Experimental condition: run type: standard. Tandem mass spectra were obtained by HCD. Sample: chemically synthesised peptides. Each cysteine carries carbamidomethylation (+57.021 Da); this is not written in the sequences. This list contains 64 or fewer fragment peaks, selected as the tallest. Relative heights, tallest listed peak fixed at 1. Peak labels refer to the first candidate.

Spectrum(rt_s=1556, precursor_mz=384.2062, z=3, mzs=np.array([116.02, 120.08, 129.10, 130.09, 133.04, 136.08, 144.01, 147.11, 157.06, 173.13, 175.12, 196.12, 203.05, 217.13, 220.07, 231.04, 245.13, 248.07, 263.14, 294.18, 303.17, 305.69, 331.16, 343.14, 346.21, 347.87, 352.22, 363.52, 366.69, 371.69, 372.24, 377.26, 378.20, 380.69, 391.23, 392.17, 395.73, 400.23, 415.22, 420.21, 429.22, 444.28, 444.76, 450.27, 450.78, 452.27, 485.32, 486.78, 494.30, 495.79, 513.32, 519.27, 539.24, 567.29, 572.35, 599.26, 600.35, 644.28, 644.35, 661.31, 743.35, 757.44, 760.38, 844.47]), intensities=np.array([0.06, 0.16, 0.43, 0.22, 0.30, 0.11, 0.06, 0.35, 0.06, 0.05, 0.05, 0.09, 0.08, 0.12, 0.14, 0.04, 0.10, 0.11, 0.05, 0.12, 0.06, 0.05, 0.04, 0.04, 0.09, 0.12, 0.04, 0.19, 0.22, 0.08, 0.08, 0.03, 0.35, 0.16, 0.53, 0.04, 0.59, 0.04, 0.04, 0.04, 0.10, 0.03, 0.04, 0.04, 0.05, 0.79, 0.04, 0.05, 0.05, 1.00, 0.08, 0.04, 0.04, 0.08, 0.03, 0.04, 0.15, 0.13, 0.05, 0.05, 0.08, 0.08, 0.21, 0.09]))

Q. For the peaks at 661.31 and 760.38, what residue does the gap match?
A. A difference of 99.07 is observed; it matches valine (V), residue mass 99.07.

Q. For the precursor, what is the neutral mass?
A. The value is 1149.597 Da, the product of (m/z − 1.00728) and 3.

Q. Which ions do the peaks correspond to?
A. 147.11 y1+ +K, 294.18 y2+ +F, 391.23 y3+ +P, 196.12 y3++, 352.22 y6++ +RGV, 395.73 y7++ +S, 452.27 y8++ +L, 495.79 y9++ +S, 248.07 b2+ +CS, 661.31 b6+, 331.16 b6++, 760.38 b7+ +V, 380.69 b7++, 429.22 b8++ +P, 129.10 y1-H2O+, 130.09 y1-NH3+, 486.78 y9-H2O++, 343.14 b3-H2O+, 644.28 b6-NH3+, 743.35 b7-NH3+, 371.69 b7-H2O++, 420.21 b8-H2O++, 133.04 a1+, 220.07 a2+, 378.20 precursor-H2O+++, 217.13 int. PF-CO, 245.13 int. PF, 400.23 int. SRGV, 120.08 immonium F

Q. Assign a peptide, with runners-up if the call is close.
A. CSLSRGVPFK - secure

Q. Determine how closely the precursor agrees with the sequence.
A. +0.3 ppm, based on a calculated m/z of 384.2061.